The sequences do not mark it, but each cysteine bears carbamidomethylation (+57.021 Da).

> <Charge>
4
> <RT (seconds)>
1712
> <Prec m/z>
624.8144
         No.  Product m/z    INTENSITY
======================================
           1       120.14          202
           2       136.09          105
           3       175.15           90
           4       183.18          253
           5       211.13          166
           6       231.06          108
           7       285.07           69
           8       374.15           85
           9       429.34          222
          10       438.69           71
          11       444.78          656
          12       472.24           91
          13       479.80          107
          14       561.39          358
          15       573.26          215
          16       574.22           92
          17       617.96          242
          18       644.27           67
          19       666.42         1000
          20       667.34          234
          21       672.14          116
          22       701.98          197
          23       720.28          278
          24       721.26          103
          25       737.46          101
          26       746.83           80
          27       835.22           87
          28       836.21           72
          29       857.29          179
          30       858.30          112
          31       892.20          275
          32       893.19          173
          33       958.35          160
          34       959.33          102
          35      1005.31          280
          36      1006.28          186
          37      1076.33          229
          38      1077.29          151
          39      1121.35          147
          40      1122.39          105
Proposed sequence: EEFFHYGLAAPIYTHFTSPIR
Match probability: 0.99
Not ruled out: none
Mods: none
Chemical formula: C120H166N28O31
Monoisotopic mass: 2495.2274 Da
Share of listed intensity explained: 83%
Cleavages seen: 11 of 20
Observed mass: 2495.228 Da
Marked peaks:
666.42 y11(2+)
444.78 y11(3+)
561.39 y9(2+)
1005.31 b8-H2O
720.28 y6
892.20 b7-H2O
617.96 y10(2+)
1076.33 b9-H2O
429.34 y7(2+)
573.26 y5
701.98 y12(2+)
1006.28 b8-H2O M+1
857.29 y7
893.19 b7-H2O M+1
958.35 y8
1077.29 b9-H2O M+1
1121.35 y9
672.14 b5-H2O
858.30 y7 M+1
231.06 a2
479.80 y8(2+)
136.09 imm(Y)
1122.39 y9 M+1
721.26 y6 M+1
959.33 y8 M+1
737.46 y13(2+)
574.22 y5 M+1
472.24 y4
835.22 b6-H2O
746.83 y19(3+)

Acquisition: The study's record names Drosophila melanogaster and Homo sapiens. Sample details: strain: S2. Digestion: trypsin. MS instrument: Orbitrap Fusion. Fragment tolerance: 0.5 m/z.